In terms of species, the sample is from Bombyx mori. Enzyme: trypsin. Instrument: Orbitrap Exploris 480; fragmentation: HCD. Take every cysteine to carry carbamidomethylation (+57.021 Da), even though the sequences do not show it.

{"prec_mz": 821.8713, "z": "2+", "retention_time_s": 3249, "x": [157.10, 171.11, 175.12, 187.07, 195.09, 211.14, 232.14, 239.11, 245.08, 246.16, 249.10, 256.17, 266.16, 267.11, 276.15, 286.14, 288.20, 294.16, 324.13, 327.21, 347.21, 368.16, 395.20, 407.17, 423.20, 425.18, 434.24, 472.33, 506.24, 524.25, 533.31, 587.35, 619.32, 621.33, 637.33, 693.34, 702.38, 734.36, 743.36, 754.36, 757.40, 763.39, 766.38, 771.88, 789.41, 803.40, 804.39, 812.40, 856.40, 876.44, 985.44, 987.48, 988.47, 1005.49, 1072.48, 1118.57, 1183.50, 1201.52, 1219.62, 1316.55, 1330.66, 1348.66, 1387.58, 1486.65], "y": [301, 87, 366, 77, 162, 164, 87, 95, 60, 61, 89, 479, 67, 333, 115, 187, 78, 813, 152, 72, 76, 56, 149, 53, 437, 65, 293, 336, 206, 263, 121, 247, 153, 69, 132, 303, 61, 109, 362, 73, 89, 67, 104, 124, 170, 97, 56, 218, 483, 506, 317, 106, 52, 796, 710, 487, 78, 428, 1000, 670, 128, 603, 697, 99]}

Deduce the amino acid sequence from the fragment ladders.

Precursor at m/z 821.8713 and 2+, hence neutral mass 1641.728 Da.

y series, reading in from the C-terminus, initial value water plus a proton (19.018):
y1 175.12: +156.10 = R
y2 246.16: +71.04 = A
y3 347.21: +101.05 = T
y4 434.24: +87.03 = S
y5 533.31: +99.07 = V
y6 693.34: +160.03 = C(+57.02)
y7 856.40: +163.06 = Y
y8 985.44: +129.04 = E
y9 1072.48: +87.04 = S
y10 1201.52: +129.04 = E
y11 1316.55: +115.03 = D
y12 1387.58: +71.03 = A
y13 1486.65: +99.07 = V
From the last y ion to the whole peptide (MH+): 156.09 = a gap that fits R, or G + V (order open)

In the b series, reading runs from the N-terminus and begins at a proton (1.007):
b ion 157.10: +156.09 = a gap that fits R, or G + V (order open)
b ion 256.17: +99.07 = V
b ion 327.21: +71.04 = A

Combined: [156.09 Da]VADESEYCVSTAR. These steps give only the mass of each gap.

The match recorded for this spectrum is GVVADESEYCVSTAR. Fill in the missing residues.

GV weighs 156.090, for the gap of 156.09.
Total: 1641.730 Da calculated, 1641.728 Da from the precursor.

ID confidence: 99%
Annotation:
- 157.10: b_2
- 175.12: y_1
- 246.16: y_2
- 256.17: b_3
- 286.14: int VAD
- 327.21: b_4
- 347.21: y_3
- 434.24: y_4
- 533.31: y_5
- 693.34: y_6
- 856.40: y_7
- 985.44: y_8
- 1072.48: y_9
- 1201.52: y_10
- 1316.55: y_11
- 1387.58: y_12
- 1486.65: y_13
Further peaks fit a co-eluting peptide: VGHETIESSDDAILR/2 at m/z 821.41, with y_2 288.20, b_3 294.16, b_4 423.20, y_4 472.33, b_5 524.25, y_5 587.35, b_6 637.33, y_6 702.38, b_7 766.38, y_7 789.41, y_8 876.44, y_9 1005.49, y_10 1118.57, y_11 1219.62, y_12 1348.66